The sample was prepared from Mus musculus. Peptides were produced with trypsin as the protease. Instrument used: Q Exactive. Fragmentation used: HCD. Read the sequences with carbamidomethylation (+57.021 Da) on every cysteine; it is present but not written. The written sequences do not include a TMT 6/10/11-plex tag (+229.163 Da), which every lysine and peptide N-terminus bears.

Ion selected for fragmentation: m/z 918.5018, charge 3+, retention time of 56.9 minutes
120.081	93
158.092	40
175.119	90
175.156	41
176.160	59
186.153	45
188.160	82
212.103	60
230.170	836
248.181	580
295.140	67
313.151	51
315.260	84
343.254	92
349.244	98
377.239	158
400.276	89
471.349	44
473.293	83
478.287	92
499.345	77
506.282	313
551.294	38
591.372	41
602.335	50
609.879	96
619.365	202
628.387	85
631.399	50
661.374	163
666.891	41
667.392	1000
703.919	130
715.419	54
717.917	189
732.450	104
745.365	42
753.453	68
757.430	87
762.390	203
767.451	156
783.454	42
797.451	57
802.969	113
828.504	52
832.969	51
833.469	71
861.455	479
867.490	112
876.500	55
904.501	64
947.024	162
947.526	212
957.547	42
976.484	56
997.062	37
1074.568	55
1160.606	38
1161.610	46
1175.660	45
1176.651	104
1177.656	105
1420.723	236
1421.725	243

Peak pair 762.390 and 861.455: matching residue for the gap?
The difference is 99.065, which corresponds to valine (V), residue mass 99.068.

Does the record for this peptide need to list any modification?
The answer is no.

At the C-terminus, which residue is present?
R, arginine.

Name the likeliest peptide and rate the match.
FELLEKDPYALDVPNTAFGR [secure]

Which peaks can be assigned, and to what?
* 120.081 = immonium F
* 158.092 = y1-17
* 175.119 = y1
* 212.103 = int. PN
* 230.170 = tag ion
* 295.140 = int. PNT-18
* 313.151 = int. PNT
* 349.244 = a1
* 377.239 = b1
* 473.293 = int. KD
* 478.287 = a2
* 506.282 = b2
* 551.294 = y5
* 591.372 = a3
* 602.335 = int. EKD
* 609.879 = b6^2+
* 619.365 = b3
* 667.392 = b7^2+
* 715.419 = int. LEKD
* 732.450 = b4
* 745.365 = y7-17
* 762.390 = y7
* 797.451 = b9^2+
* 832.969 = b10^2+
* 833.469 = b10^2+ M+1
* 861.455 = y8
* 947.024 = b12^2+
* 947.526 = b12^2+ M+1
* 976.484 = y9
* 1160.606 = y11
* 1161.610 = y11 M+1
* 1420.723 = y13
* 1421.725 = y13 M+1

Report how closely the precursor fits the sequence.
Compared with the calculated m/z (918.5020), the error amounts to -0.2 ppm.

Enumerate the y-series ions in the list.
y1, y5, y7, y8, y9, y11 and y13.

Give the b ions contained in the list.
b1, b2, b3, b4, b6, b7, b9, b10 and b12.

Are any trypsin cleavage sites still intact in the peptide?
The missed-cleavage count is 1, with no cut after K6.